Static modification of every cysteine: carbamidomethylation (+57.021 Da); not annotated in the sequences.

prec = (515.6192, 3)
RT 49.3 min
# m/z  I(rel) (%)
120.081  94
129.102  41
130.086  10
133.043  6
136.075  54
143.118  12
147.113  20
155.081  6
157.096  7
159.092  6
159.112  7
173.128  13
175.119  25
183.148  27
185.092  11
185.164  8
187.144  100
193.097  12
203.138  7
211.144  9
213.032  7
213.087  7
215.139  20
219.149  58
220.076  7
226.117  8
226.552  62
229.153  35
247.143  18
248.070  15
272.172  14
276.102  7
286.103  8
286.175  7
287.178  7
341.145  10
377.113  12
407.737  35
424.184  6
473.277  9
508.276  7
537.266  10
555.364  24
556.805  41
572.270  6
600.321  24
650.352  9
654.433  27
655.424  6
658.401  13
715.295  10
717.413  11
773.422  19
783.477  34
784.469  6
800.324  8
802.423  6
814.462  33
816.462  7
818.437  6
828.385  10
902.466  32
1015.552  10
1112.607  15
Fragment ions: 120.081 imm. F, 175.119 y1, 219.149 a2, 247.143 b2, 286.175 int VVS, 473.277 y4, 508.276 y9++, 556.805 y10++, 600.321 y11++, 658.401 y6, 773.422 y7, 902.466 y8, 1015.552 y9, 1112.607 y10
Assignment: FVVSPIEDGKGQIR
Probability correct: 99%
Modified residues: none
Formula: C69H113N19O21
Precursor mass error: -0.0 ppm
Explained intensity: 31%
Protein match: Protein translocase subunit SecD (secD, A0ABX5QSF9)
Position in protein: 254-267

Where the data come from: The origin of the sample is Fervidobacterium changbaicum. Bead-beating protein extraction, short SDS-PAGE migration, single band excision, cysteine alkylation, trypsin digestion; Exploris 480 data-dependent acquisition, label-free spectral counting. Sample details: strain: CBS-1; genome: CP026721. Digestion enzyme: trypsin. The peptides were measured on Orbitrap Exploris 480.